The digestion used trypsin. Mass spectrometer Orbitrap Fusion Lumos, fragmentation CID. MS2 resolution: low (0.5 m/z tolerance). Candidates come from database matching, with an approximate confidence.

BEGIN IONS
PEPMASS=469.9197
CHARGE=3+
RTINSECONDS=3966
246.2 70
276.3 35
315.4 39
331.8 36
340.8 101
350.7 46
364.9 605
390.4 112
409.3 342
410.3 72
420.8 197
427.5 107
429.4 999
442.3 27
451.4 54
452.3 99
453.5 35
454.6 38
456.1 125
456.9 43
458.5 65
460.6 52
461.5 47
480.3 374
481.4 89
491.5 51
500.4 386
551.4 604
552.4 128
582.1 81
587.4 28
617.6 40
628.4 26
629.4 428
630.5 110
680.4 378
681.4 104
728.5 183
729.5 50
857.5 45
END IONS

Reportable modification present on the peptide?
Affirmative: a TMT 6/10/11-plex tag on the N-terminus.

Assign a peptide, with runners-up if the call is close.
[TMT6plex]-DLGNVEAAYAR, 0.99

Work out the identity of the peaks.
246.2 y2 | 276.3 y5(2+) | 331.8 y6-18(2+) | 340.8 y6(2+) | 364.9 b5(2+) | 390.4 y7(2+) | 409.3 y3 | 410.3 y3 isotope | 429.4 b6(2+) | 458.5 b2 | 480.3 y4 | 481.4 y4 isotope | 500.4 b8(2+) | 551.4 y5 | 552.4 y5 isotope | 582.1 b9(2+) | 617.6 b10(2+) | 629.4 b4 | 630.5 b4 isotope | 680.4 y6 | 681.4 y6 isotope | 728.5 b5 | 729.5 b5 isotope | 857.5 b6

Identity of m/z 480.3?
That's y4 at m/z 480.3, in other words the last 4 residues (AYAR), charge 1+.

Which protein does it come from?
Phosphoribosylaminoimidazole-succinocarboxamide synthase (purC, Q31PR2), residues 220 to 230 (other genes whose proteins hold it: 1).

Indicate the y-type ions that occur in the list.
y2, y3, y4, y5, y6 and y7.